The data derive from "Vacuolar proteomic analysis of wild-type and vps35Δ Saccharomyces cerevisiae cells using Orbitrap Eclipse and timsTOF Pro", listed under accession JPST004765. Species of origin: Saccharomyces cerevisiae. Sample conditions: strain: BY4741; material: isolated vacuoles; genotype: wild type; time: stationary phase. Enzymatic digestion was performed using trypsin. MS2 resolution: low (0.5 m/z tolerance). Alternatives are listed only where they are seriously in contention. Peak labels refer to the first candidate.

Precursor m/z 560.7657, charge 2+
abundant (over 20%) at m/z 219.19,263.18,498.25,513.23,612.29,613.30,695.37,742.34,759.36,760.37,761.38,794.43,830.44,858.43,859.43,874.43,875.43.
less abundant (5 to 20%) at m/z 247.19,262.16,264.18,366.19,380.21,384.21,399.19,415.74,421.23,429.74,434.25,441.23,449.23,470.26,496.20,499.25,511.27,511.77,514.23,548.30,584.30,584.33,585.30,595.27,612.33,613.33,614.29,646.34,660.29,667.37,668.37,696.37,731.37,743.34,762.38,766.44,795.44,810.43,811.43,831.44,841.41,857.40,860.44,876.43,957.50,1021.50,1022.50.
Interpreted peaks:
mz,ion
263.18,y2
646.34,y5
760.37,y7
874.43,y8
1021.50,y9
511.27,y9²⁺
247.19,b2
612.29,b6
759.36,b7
858.43,b8
429.74,b8²⁺
857.40,y8-NH3
595.27,b6-NH3
742.34,b7-NH3
841.41,b8-NH3
219.19,a2
584.30,a6
731.37,a7
830.44,a8
743.34,b7-NH3 M+1
761.38,y7 M+1
859.43,b8 M+1
875.43,y8 M+1
1022.50,y9 M+1
Match: VFNGGHM(ox)VPF (prob. 99%)
Modifications: oxidation on M7
Source protein: Carboxypeptidase Y (PRC1, P00729)
Termini: one end was not made by the enzyme
Stretches of unproven order: P9-F10